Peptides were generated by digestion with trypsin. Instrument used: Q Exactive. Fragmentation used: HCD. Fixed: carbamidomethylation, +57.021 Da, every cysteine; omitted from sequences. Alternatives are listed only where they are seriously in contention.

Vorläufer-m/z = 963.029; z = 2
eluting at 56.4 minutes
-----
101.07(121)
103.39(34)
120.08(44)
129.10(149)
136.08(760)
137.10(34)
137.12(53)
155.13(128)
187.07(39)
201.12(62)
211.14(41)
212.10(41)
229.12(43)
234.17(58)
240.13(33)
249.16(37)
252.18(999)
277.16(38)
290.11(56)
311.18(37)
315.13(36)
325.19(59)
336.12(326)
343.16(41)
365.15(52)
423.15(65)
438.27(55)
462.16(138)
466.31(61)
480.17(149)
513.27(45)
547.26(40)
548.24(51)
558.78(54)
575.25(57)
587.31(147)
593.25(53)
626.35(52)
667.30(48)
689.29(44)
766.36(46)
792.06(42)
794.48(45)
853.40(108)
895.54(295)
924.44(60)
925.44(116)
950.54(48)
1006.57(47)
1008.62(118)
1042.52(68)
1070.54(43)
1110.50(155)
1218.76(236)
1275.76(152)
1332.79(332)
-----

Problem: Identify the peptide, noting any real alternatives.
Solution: GSYGDLGGPIITTQVTIPK[Label:13C(6)15N(2)]
Match confidence: firm
Alternatives: none close

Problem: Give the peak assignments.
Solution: 252.18 -> y2 | 136.08 -> immonium Y | 1332.79 -> y13 | 336.12 -> internal YGD | 895.54 -> y8 | 1218.76 -> y11 | 1275.76 -> y12 | 480.17 -> b5 | 462.16 -> b5-H2O | 155.13 -> y1 | 101.07 -> immonium Q | 1008.62 -> y9 | 423.15 -> internal SYGD | 201.12 -> internal VT | 466.31 -> y4 | 325.19 -> internal LGGP | 234.17 -> y2-H2O | 575.25 -> b6-H2O | 290.11 -> b3-H2O | 137.12 -> y1-H2O | 593.25 -> b6 | 365.15 -> b4 | 794.48 -> y7 | 689.29 -> b8-H2O | 229.12 -> internal DL | 211.14 -> internal PI | 343.16 -> internal GDLG | 212.10 -> internal GGP

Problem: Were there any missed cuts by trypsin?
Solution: No.

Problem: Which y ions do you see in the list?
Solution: y1, y2, y4, y7, y8, y9, y11, y12 and y13.